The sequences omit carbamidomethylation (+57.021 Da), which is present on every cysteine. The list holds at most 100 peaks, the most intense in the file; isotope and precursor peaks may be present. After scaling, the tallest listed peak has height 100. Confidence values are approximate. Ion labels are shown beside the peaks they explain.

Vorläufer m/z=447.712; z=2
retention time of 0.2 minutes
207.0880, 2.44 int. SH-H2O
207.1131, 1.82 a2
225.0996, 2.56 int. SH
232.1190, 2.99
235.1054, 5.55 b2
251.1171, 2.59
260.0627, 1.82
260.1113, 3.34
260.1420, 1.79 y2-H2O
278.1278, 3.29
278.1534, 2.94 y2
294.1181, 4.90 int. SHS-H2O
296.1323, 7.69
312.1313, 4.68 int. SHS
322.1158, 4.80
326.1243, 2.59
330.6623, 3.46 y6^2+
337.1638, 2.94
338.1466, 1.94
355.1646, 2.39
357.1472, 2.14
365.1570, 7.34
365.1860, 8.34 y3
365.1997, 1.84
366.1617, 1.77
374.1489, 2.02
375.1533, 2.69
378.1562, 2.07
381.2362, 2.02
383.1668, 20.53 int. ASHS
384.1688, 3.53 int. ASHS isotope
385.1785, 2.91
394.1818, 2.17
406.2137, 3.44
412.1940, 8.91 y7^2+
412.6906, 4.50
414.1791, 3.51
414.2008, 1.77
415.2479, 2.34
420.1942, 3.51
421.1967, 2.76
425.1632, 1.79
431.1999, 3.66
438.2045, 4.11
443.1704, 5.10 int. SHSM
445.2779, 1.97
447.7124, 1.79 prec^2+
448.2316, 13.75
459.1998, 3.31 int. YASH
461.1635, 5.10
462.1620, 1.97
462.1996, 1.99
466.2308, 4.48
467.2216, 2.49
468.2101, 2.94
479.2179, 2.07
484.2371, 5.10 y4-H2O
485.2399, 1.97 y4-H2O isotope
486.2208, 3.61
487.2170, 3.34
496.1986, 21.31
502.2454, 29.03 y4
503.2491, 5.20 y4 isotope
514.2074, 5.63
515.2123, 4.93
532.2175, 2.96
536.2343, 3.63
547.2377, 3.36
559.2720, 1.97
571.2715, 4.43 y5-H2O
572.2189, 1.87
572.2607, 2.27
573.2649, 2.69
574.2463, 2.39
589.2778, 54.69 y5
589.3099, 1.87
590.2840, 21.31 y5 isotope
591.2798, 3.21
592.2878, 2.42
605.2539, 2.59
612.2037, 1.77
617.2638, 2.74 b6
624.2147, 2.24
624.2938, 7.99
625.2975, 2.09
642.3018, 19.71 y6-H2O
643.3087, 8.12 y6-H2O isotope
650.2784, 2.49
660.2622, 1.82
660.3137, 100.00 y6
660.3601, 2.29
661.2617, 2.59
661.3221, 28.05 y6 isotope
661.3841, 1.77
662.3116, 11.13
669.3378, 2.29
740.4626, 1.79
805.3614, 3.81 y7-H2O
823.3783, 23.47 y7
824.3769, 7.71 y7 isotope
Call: AYASHSMK - 0.99
Modified residues: none; Monoisotopic mass: 893.4065 Da; Cleavages seen: 6 of 7; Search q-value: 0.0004; Order not shown by the fragments: M7-K8

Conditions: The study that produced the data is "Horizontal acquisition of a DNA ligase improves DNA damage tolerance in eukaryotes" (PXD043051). Material from Adineta vaga was analysed. Conditions of this sample: material: whole animal soluble protein extract. Peptides were produced with trypsin as the protease. What were the spectra measured on? timsTOF Pro.